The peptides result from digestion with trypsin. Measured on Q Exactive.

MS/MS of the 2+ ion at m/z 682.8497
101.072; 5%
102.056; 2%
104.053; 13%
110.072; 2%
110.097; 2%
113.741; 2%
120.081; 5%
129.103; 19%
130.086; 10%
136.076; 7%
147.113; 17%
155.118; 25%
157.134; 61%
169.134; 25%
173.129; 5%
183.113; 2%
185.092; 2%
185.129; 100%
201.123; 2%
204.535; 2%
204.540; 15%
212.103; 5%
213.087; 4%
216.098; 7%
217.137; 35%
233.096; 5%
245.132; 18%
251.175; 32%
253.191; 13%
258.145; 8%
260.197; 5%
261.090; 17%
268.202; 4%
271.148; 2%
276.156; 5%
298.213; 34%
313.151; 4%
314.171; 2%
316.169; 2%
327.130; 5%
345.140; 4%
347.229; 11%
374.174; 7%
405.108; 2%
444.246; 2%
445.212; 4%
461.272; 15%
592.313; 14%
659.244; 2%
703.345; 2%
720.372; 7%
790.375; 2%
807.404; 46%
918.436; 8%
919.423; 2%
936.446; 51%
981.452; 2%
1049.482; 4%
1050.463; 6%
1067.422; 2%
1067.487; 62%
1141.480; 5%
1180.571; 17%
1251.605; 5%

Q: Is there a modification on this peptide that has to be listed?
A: No, there is none to report.

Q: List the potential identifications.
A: LAIMESQMNSLK - high, 99%

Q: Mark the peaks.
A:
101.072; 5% immonium Q
102.056; 2% immonium E
104.053; 13% immonium M
110.072; 2% unknown
110.097; 2% unknown
113.741; 2% unknown
120.081; 5% unknown
129.103; 19% y1-H2O
130.086; 10% y1-NH3
136.076; 7% unknown
147.113; 17% y1
155.118; 25% unknown
157.134; 61% a2
169.134; 25% unknown
173.129; 5% SL-CO internal
183.113; 2% SL-H2O internal
185.092; 2% unknown
185.129; 100% b2
201.123; 2% SL internal
204.535; 2% unknown
204.540; 15% unknown
212.103; 5% unknown
213.087; 4% unknown
216.098; 7% SQ internal
217.137; 35% IM-CO internal
233.096; 5% ME-CO internal
245.132; 18% IM internal
251.175; 32% unknown
253.191; 13% unknown
258.145; 8% unknown
260.197; 5% y2
261.090; 17% ME internal
268.202; 4% unknown
271.148; 2% unknown
276.156; 5% unknown
298.213; 34% b3
313.151; 4% unknown
314.171; 2% unknown
316.169; 2% AIM internal
327.130; 5% ESQ-H2O internal
345.140; 4% ESQ internal
347.229; 11% y3
374.174; 7% IME internal
405.108; 2% unknown
444.246; 2% y4-NH3
445.212; 4% AIME internal
461.272; 15% y4
592.313; 14% y5
659.244; 2% unknown
703.345; 2% y6-NH3
720.372; 7% y6
790.375; 2% y7-NH3
807.404; 46% y7
918.436; 8% y8-H2O
919.423; 2% y8-NH3
936.446; 51% y8
981.452; 2% unknown
1049.482; 4% y9-H2O
1050.463; 6% y9-NH3
1067.422; 2% unknown
1067.487; 62% y9
1141.480; 5% unknown
1180.571; 17% y10
1251.605; 5% y11

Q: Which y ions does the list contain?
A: y1, y2, y3, y4, y5, y6, y7, y8, y9, y10 and y11.

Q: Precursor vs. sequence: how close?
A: The m/z calculates to 682.8493, so the error is +0.7 ppm.